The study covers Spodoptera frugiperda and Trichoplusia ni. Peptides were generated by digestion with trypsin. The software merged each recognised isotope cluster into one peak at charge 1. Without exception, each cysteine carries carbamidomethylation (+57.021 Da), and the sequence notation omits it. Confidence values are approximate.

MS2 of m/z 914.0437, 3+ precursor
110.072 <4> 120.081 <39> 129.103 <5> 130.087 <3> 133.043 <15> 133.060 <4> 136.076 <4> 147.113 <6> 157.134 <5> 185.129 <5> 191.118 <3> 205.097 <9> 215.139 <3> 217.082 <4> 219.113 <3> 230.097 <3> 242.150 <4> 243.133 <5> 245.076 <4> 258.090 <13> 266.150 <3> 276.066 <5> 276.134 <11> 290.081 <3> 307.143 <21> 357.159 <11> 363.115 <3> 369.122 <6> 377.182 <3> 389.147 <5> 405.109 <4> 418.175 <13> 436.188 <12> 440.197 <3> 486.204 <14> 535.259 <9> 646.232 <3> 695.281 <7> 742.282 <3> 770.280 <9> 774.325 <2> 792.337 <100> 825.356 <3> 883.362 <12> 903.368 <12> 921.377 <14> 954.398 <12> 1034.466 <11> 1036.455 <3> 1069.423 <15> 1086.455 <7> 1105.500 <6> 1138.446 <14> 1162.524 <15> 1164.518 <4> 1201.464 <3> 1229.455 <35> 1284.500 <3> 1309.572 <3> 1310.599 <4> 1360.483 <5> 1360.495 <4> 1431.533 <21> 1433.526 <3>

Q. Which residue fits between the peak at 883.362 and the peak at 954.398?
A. Spacing 71.036 -> alanine (A), residue mass 71.037.

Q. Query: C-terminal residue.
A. Lysine, i.e. K.

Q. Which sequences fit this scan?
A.
1. DECLDHLADCMAFGALEPCVECK, confident

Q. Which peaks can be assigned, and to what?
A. imm. H 110.072, imm. F 120.081, y1-H2O+ 129.103, y1-NH3+ 130.087, imm. C(cam) 133.043, y1+ 147.113, internal LA-CO 157.134, internal LA 185.129, internal AF-CO 191.118, internal FG 205.097, internal LE-CO 215.139, a2+ 217.082, internal AF 219.113, internal PC-CO 230.097, internal GAL 242.150, internal LE 243.133, b2+ 245.076, internal PC 258.090, internal DC 276.066, internal AFG 276.134, internal EC 290.081, y2+ 307.143, internal PCV 357.159, internal CMA 363.115, internal CLD 389.147, b3+ 405.109, y3-H2O+ 418.175, y3+ 436.188, internal EPCV 486.204, y4+ 535.259, internal PCVEC 646.232, y5+ 695.281, a6+ 742.282, b6+ 770.280, y6-H2O+ 774.325, y6+ 792.337, b7+ 883.362, y7-H2O+ 903.368, y7+ 921.377, b8+ 954.398, y8+ 1034.466, b9+ 1069.423, y9+ 1105.500, y10+ 1162.524, a10+ 1201.464, b10+ 1229.455, b11+ 1360.495, b12+ 1431.533

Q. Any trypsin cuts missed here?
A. Missed cleavages: none.

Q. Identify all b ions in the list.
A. b2, b3, b6, b7, b8, b9, b10, b11 and b12.